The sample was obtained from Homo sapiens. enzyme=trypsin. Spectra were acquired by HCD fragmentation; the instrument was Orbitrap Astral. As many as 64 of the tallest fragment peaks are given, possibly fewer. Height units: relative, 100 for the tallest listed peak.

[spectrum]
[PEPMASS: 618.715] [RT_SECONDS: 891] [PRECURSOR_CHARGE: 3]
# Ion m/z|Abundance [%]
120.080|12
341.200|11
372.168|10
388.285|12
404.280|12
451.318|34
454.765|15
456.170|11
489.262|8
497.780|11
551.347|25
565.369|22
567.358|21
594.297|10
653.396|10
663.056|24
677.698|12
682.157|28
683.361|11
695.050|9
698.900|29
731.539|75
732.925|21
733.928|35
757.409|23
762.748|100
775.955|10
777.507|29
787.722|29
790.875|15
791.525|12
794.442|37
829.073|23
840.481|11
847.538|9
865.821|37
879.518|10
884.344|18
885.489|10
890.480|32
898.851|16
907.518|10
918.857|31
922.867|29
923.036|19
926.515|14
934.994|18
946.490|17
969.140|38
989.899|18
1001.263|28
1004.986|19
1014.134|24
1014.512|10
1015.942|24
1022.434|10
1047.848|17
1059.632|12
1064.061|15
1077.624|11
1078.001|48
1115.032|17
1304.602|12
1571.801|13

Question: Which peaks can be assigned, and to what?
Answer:
- 451.318: y_1 +K(+304.21)
- 565.369: y_2 +N
- 777.507: y_4 +VL
- 404.280: b_1 +(+304.21)-V
- 551.347: b_2 +F
- 794.442: b_4 +EN
- 907.518: b_5 +I
- 1077.624: b_7 +VA
- 890.480: b_5-17
- 1059.632: b_7-18
- 879.518: a_5
- 120.080: immonium F

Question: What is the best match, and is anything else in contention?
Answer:
- (+304.21)-VFENIVAVLNK(+304.21) (prob. 99%)

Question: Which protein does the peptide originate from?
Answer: TNF receptor-associated factor 1 (TRAF1, Q13077), residues 196 to 206.